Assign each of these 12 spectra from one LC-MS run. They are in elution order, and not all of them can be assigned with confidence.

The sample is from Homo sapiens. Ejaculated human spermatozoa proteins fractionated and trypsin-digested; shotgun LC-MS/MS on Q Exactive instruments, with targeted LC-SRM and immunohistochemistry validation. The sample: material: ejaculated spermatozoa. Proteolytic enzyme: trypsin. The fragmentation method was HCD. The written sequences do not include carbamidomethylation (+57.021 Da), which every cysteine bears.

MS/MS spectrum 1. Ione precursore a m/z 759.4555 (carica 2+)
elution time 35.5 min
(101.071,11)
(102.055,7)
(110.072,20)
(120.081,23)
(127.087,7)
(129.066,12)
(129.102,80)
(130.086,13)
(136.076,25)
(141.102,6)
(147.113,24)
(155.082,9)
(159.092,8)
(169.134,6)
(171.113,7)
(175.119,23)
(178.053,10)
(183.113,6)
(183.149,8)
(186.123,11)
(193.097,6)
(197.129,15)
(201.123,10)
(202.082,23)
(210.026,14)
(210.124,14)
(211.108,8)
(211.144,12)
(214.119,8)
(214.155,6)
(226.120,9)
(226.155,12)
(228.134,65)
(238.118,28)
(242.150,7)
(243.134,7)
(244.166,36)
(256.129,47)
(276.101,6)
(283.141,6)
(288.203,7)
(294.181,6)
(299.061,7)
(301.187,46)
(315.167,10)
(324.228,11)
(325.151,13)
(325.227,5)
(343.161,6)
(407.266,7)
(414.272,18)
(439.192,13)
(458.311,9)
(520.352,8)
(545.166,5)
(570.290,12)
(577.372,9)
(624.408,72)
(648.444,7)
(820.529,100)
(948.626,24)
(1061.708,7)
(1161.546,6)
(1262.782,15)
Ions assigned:
ion	m/z
int GP-CO	127.087
a1	129.066
y1-H2O	129.102
y1-NH3	130.086
y1	147.113
int GP	155.082
int PV-CO	169.134
int IG	171.113
int PL-CO	183.149
int PV	197.129
int SN	202.082
int PL	211.144
y2-H2O	226.155
a2	228.134
b2-H2O	238.118
y2	244.166
b2	256.129
int PVP	294.181
y3	301.187
a3	315.167
int PLI	324.228
b3-H2O	325.151
b3	343.161
int PVPL	407.266
y4	414.272
b4-H2O	439.192
int PVPLI	520.352
b5	570.290
int PVPLIG	577.372
y6	624.408
y8	820.529
y9	948.626
y10	1061.708
y12	1262.782
Sequence: [+42.0106]-NVSNLKPVPLIGPK - 99%

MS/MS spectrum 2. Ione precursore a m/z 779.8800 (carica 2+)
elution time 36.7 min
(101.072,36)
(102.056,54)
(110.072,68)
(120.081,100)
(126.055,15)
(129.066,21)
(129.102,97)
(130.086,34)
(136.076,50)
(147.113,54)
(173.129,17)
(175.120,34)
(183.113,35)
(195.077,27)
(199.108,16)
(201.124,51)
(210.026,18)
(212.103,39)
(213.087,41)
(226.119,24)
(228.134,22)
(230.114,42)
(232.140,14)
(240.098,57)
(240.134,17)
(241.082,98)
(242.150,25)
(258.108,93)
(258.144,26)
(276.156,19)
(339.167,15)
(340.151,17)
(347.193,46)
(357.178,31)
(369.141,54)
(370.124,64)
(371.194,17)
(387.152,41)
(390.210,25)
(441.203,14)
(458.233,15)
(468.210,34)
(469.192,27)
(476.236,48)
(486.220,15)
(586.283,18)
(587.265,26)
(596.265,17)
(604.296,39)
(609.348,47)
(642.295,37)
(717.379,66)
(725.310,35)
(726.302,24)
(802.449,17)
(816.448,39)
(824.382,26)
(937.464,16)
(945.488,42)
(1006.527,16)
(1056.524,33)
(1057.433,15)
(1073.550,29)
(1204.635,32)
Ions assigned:
ion	m/z
a1	101.072
immonium E	102.056
y1-H2O	129.102
y1-NH3	130.086
y1	147.113
int VQ	228.134
a2	230.114
b2-H2O	240.098
b2-NH3	241.082
int LQ	242.150
b2	258.108
y2-H2O	258.144
y2	276.156
int EVQ-H2O	339.167
y3	347.193
int EVQ	357.178
b3-H2O	369.141
b3-NH3	370.124
int LQE	371.194
b3	387.152
b4-H2O	468.210
b4-NH3	469.192
y4	476.236
b4	486.220
y5-H2O	586.283
y5-NH3	587.265
b5-H2O	596.265
y5	604.296
y6	717.379
b6-H2O	725.310
b6-NH3	726.302
y7	816.448
b7-H2O	824.382
b8-H2O	937.464
y8	945.488
y9-NH3	1056.524
y9	1073.550
Sequence: QEEVQEVLQEAEK - 99%

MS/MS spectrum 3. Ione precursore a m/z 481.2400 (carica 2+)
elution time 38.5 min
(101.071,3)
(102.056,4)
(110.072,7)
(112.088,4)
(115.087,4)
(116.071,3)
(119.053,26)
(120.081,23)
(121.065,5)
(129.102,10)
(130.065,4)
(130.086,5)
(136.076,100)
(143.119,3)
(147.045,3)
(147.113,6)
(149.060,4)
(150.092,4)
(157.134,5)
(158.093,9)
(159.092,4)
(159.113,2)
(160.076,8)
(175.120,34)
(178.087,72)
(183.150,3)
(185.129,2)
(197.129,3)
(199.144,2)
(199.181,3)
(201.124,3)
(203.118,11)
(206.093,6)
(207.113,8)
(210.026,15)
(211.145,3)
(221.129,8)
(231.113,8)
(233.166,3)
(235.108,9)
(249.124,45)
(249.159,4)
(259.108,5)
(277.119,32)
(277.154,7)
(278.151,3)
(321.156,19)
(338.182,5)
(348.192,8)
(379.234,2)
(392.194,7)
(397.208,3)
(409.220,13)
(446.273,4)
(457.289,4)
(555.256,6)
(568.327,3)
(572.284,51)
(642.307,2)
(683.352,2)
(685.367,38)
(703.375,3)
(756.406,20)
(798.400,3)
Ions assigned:
ion	m/z
immonium R-NH3	112.088
immonium Y	136.076
int AI-CO	157.134
y1-NH3	158.093
y1	175.120
a1	178.087
int AI	185.129
int YA-CO	207.113
int YA	235.108
a2	249.124
int IY-CO	249.159
b2-H2O	259.108
b2	277.119
int IY	277.154
y2-NH3	321.156
y2	338.182
int AIY	348.192
y3-NH3	392.194
y3	409.220
y4-NH3	555.256
y4	572.284
y5	685.367
y6	756.406
Sequence: [+42.0106]-YAIYAYR - 90%

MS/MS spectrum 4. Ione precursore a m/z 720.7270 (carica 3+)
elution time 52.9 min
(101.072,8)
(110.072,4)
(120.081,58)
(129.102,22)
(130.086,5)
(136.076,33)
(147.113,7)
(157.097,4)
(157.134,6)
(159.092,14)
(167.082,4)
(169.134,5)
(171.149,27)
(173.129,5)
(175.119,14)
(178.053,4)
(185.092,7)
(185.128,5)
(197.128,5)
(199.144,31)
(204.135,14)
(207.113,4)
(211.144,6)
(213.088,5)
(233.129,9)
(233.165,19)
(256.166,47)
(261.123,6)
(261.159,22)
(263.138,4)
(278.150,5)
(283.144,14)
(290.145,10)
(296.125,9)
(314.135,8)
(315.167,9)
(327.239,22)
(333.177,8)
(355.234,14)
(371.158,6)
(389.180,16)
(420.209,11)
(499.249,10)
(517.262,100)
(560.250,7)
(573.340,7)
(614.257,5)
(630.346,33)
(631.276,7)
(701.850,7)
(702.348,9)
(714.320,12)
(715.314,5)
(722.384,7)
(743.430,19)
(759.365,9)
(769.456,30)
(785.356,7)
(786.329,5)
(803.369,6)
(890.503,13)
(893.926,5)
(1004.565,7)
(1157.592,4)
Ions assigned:
ion	m/z
immonium Q	101.072
immonium F	120.081
y1-H2O	129.102
y1-NH3	130.086
immonium Y	136.076
y1	147.113
int VG	157.097
int AL-CO	157.134
int PS-H2O	167.082
int VP-CO	169.134
a2	171.149
int PS	185.092
int AL	185.128
int VP	197.128
b2	199.144
y2	204.135
int LP	211.144
int PY-CO	233.129
int LF-CO	233.165
b3	256.166
int PY	261.123
int LF	261.159
int PSE-H2O	296.125
int PSE	314.135
y3-H2O	315.167
a4	327.239
y3	333.177
b4	355.234
int PSEG	371.158
int PYQ	389.180
y4	420.209
y5-H2O	499.249
y5	517.262
int PYQGN	560.250
y6	630.346
y7	743.430
y8	890.503
b12	1157.592
Sequence: VVGVPYQGNATALFILPSEGK - 99%

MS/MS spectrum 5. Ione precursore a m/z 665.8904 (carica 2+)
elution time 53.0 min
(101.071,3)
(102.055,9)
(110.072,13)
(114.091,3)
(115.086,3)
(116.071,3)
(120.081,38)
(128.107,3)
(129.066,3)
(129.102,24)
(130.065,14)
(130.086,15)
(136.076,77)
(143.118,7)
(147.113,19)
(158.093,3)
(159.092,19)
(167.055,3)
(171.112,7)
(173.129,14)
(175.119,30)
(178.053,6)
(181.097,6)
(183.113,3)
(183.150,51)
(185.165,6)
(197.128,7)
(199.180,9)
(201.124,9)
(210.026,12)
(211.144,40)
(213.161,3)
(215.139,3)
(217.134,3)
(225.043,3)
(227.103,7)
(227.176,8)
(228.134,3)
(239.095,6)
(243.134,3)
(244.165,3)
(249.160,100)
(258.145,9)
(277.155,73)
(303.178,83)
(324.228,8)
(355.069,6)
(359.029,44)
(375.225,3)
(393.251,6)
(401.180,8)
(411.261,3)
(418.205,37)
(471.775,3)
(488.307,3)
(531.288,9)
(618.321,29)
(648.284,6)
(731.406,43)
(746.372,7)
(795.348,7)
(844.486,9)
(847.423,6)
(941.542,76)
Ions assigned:
ion	m/z
int GA-CO	101.071
int GA	129.066
immonium Y	136.076
y1-NH3	158.093
int IS-CO	173.129
y1	175.119
int IS-H2O	183.113
int IP-CO	183.150
int LI-CO	199.180
int IS	201.124
int IP	211.144
int LI	227.176
a2	249.160
b2	277.155
y3	303.178
int LIP	324.228
y4-NH3	401.180
int PIIS	411.261
y4	418.205
y5	531.288
y6	618.321
y7	731.406
y8	844.486
y9	941.542
Sequence: YLIPIISIN[+0.9840]GAR - 99%

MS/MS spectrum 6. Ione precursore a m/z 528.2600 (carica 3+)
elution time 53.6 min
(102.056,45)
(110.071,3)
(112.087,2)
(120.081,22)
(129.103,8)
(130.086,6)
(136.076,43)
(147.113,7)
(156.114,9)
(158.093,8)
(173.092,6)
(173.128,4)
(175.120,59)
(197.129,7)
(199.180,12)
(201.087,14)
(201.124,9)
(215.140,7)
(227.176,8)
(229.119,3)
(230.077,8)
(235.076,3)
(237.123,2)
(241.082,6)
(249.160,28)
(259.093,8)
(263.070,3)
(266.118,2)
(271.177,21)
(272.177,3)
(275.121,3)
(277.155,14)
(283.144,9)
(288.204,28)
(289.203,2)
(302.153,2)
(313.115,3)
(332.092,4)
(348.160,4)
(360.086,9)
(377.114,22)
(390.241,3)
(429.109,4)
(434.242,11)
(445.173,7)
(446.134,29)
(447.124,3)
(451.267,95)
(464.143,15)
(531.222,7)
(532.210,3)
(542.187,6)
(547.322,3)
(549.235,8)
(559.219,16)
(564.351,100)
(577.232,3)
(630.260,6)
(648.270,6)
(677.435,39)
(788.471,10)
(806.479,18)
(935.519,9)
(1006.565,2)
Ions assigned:
ion	m/z
immonium E	102.056
immonium R-NH3	112.087
immonium Y	136.076
y1-NH3	158.093
int AE-CO	173.092
int SI-CO	173.128
y1	175.120
int LL-CO	199.180
int AE	201.087
int SI	201.124
int LL	227.176
b2	230.077
int M[+15.9949]S	235.076
int EE-H2O	241.082
int LY-CO	249.160
int EE	259.093
int DM[+15.9949]	263.070
y2-NH3	271.177
int LY	277.155
y2	288.204
b3-CH4SO	313.115
int M[+15.9949]SI	348.160
b3-NH3	360.086
b3	377.114
int LLY	390.241
y3-NH3	434.242
b4-H2O	446.134
b4-NH3	447.124
y3	451.267
b4	464.143
y4-NH3	547.322
a5	549.235
b5-H2O	559.219
y4	564.351
b5	577.232
b6-H2O	630.260
b6	648.270
y5	677.435
y6-H2O	788.471
y6	806.479
y7	935.519
y8	1006.565
Sequence: NDM[+15.9949]SIAEELLYLR - 90%

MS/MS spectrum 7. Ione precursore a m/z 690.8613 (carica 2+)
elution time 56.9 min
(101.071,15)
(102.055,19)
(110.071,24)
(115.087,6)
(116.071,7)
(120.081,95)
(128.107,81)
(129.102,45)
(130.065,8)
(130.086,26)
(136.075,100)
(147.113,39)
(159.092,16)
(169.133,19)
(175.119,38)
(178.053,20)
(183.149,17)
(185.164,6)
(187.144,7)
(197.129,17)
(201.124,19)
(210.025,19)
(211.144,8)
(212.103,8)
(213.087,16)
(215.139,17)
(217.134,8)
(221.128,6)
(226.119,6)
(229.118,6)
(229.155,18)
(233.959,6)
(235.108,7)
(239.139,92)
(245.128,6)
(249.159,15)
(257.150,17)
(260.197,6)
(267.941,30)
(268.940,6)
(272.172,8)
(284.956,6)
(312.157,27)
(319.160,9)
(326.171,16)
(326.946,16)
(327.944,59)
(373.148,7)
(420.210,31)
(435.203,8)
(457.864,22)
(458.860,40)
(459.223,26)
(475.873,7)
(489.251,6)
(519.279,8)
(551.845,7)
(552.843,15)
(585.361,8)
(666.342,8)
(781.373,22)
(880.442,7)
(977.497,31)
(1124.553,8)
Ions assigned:
ion	m/z
immonium F	120.081
a1	128.107
y1-H2O	129.102
y1-NH3	130.086
y1	147.113
a2	229.155
b2-H2O	239.139
b2	257.150
int PVD	312.157
y3	319.160
y4	420.210
int FPVD	459.223
y9++	489.251
y5	519.279
y6	666.342
y7	781.373
y8	880.442
y9	977.497
y10	1124.553
Sequence: [+42.0106]-ITFPVDFVTGDK - 90%

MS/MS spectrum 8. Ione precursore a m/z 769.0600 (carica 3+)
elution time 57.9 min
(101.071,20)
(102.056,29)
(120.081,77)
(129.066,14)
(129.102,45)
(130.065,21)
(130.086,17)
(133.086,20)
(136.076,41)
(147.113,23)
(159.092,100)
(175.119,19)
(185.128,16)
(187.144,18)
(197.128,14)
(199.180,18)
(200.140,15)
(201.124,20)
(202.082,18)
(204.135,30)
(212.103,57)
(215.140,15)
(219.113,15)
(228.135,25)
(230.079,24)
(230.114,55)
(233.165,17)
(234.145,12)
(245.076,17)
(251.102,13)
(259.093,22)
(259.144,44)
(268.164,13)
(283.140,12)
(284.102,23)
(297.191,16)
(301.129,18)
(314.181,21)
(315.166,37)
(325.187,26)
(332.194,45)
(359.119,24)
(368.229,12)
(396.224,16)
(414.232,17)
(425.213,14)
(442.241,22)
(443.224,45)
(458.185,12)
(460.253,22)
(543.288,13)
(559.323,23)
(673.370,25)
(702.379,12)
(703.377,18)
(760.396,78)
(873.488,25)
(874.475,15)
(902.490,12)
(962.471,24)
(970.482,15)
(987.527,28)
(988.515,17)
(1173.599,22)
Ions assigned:
ion	m/z
a2	101.071
immonium E	102.056
immonium F	120.081
b2	129.066
y1-H2O	129.102
y1-NH3	130.086
y1	147.113
immonium W	159.092
int LA	185.128
int TL-CO	187.144
int TL-H2O	197.128
int LN-CO	200.140
int LS	201.124
int SN	202.082
y2	204.135
b3-H2O	212.103
int TL	215.140
int AF	219.113
int LN	228.135
int ND	230.079
b3	230.114
int DE	245.076
int WN	301.129
y3-H2O	314.181
y3-NH3	315.166
b4-H2O	325.187
y3	332.194
int NDE	359.119
b5-H2O	396.224
b5	414.232
y4-H2O	442.241
y4-NH3	443.224
y4	460.253
b6-H2O	543.288
y5	559.323
y6	673.370
y7	760.396
y8	873.488
y9	987.527
y10	1173.599
Sequence: GATLAFLNDEVWNLSNVQQGK via the M+1 peak - 90%

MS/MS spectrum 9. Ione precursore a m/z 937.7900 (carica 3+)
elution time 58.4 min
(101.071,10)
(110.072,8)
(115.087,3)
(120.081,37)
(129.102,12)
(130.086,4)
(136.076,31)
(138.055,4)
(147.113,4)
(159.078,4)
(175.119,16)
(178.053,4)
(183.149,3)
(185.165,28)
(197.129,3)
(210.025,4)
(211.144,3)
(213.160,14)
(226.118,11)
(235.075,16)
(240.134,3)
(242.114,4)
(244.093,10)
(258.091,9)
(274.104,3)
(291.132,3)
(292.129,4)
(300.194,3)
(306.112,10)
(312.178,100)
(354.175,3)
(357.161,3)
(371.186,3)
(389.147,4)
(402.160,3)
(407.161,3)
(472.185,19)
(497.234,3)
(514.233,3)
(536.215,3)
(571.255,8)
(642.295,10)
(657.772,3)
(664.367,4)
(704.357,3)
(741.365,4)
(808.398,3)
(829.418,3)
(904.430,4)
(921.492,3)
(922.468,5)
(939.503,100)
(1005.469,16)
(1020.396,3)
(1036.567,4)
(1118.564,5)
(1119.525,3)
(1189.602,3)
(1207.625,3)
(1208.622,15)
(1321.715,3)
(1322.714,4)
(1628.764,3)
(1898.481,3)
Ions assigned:
ion	m/z
immonium Q	101.071
immonium H	110.072
immonium F	120.081
immonium Y	136.076
int SA	159.078
y1	175.119
a2	185.165
b2	213.160
int QP	226.118
int DQ	244.093
int PC	258.091
int SAD	274.104
int YQ	292.129
b3	300.194
y2	312.178
int PCV	357.161
y6++	371.186
int SADQ	402.160
int PCVD	472.185
y4	514.233
int PCVDV	571.255
y5	642.295
y6	741.365
y7	904.430
y8	1005.469
y9	1118.564
y10	1189.602
Sequence: VISADQPCVDVFYQALTYVQSN[+0.9840]HR - 90%

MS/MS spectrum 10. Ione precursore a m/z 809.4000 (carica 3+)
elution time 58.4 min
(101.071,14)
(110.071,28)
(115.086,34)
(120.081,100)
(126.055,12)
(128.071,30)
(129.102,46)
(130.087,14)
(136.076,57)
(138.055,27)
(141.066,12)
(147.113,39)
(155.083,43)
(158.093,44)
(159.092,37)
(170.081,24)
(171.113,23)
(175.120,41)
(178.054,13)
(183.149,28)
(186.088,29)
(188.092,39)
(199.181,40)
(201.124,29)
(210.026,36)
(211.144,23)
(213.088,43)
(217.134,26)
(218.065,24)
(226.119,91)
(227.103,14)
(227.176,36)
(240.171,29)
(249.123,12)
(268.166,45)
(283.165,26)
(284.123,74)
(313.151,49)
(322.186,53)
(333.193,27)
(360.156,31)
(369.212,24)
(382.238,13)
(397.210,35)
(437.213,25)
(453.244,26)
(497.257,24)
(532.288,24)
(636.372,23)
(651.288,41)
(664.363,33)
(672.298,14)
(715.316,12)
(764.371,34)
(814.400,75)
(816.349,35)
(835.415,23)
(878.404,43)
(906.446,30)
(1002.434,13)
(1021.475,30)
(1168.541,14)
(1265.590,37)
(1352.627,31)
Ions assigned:
ion	m/z
immonium Q	101.071
immonium F	120.081
y1-H2O	129.102
y1-NH3	130.087
y1	147.113
a2	158.093
immonium W	159.092
b2	186.088
int APG	226.119
int PGI	268.166
int PDA	284.123
int PQS	313.151
y2	333.193
int PFD	360.156
int IPDA	397.210
b5	453.244
b6-H2O	532.288
y5	651.288
int PQSPFD	672.298
y6	764.371
y7	835.415
y8	906.446
y9	1021.475
y10	1168.541
y11	1265.590
y12	1352.627
Sequence: NAPGIPDALPQSPFDAALCSAWK - 99%

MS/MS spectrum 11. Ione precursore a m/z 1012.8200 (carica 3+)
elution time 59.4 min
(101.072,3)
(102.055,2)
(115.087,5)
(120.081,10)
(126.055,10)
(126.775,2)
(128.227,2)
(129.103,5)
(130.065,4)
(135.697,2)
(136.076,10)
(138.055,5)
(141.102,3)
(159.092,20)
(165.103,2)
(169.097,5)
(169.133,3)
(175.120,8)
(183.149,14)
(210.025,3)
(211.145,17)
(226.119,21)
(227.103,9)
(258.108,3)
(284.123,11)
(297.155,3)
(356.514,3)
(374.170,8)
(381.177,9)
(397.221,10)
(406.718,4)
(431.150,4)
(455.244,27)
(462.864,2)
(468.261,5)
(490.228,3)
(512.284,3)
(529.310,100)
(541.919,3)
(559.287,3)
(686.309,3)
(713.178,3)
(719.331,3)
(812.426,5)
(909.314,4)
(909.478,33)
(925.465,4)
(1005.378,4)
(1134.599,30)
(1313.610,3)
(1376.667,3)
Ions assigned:
ion	m/z
a1	101.072
immonium E	102.055
immonium F	120.081
int AP-CO	141.102
immonium W	159.092
int AP	169.097
y1	175.120
int LP-CO	183.149
int LP	211.145
int PQ	226.119
b2	258.108
int PAD	284.123
int APQ	297.155
int PPAD	381.177
int PLW	397.221
y8++	406.718
y9++	455.244
int PLWA	468.261
y5-NH3	512.284
y5	529.310
y11-NH3++	559.287
y8	812.426
b7	909.314
y9	909.478
b8-NH3	1005.378
y11	1134.599
Sequence: QEDFCN[+0.9840]NLVNSLPLWAPQPPADPGSLR - 45%; QEDFCNN[+0.9840]LVNSLPLWAPQPPADPGSLR - 45%; other - 10%
The peaks do not settle the modification site.

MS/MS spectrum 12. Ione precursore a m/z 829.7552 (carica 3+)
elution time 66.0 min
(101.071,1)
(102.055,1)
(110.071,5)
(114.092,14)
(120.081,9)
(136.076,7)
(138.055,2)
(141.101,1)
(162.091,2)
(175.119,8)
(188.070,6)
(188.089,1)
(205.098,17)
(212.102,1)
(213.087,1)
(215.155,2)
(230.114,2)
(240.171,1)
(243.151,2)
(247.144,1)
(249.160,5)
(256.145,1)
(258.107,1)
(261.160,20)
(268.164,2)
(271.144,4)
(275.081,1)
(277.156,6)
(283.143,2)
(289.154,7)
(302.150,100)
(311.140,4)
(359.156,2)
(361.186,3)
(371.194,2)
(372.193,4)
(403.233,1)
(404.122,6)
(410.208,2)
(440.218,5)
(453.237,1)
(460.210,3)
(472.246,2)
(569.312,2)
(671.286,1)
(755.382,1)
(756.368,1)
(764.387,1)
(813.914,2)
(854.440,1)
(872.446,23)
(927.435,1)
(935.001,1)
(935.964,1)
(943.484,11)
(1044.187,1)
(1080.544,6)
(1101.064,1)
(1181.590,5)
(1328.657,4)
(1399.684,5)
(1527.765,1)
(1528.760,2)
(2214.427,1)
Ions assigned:
ion	m/z
immonium Q	101.071
immonium E	102.055
immonium H	110.071
a1	114.092
immonium F	120.081
y1	175.119
a2	261.160
b2-H2O	271.144
b2	289.154
int TQE	359.156
y3	361.186
int QEL	371.194
b3-H2O	372.193
y9++	472.246
y14-H2O++	755.382
y14++	764.387
y15++	813.914
y8-H2O	854.440
y8	872.446
y9	943.484
y10	1080.544
y11	1181.590
y12	1328.657
y13	1399.684
y14	1527.765
y14 iso1	1528.760
Sequence: [+42.0106]-VFTTQELVQAFTHAPATLEADR - 99%